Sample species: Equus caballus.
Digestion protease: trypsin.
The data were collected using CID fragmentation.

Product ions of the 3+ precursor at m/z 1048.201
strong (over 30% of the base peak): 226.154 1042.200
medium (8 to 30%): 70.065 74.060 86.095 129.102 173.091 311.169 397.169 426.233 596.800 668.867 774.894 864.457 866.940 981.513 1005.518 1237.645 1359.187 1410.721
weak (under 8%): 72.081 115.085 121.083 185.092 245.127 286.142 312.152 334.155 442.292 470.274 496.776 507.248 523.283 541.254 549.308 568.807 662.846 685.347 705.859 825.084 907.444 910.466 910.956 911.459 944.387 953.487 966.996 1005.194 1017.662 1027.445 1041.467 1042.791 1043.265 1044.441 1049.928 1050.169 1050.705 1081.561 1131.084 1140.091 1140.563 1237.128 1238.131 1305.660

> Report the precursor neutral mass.
Using (m/z − 1.00728) × 3, the mass is 3141.581 Da.

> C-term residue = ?
Arginine (R).

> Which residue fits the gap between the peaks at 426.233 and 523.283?
Gap 97.050: proline (P), residue mass 97.053.

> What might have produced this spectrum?
1) EAPKPFPDVTQLSPSPDVTSGKPFLTSSGR [very strong]

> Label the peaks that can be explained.
507.248 → y5+
864.457 → y8+ +PFL
496.776 → y9++ +K
568.807 → y11++ +SG
1237.645 → y12+ +T
668.867 → y13++ +V
774.894 → y15++ +PD
866.940 → y17++ +PS
910.466 → y18++ +S
966.996 → y19++ +L
1081.561 → y21++ +TQ
1131.084 → y22++ +V
1237.128 → y24++ +PD
1359.187 → y26++ +PF
1005.194 → y29+++ +APK
426.233 → b4+
523.283 → b5+ +P
981.513 → b9+
1410.721 → b13+
705.859 → b13++
953.487 → b18++
1140.091 → b22++
245.127 → y5-H2O++
596.800 → b11-H2O++
1305.660 → b12-H2O+
173.091 → a2+
1042.200 → parent-H2O+++
185.092 → internal SP
226.154 → internal PK
312.152 → internal PDV
397.169 → internal PSPD
470.274 → internal PKPF
70.065 → Imm-P
72.081 → Imm-V
74.060 → Imm-T
86.095 → Imm-L/I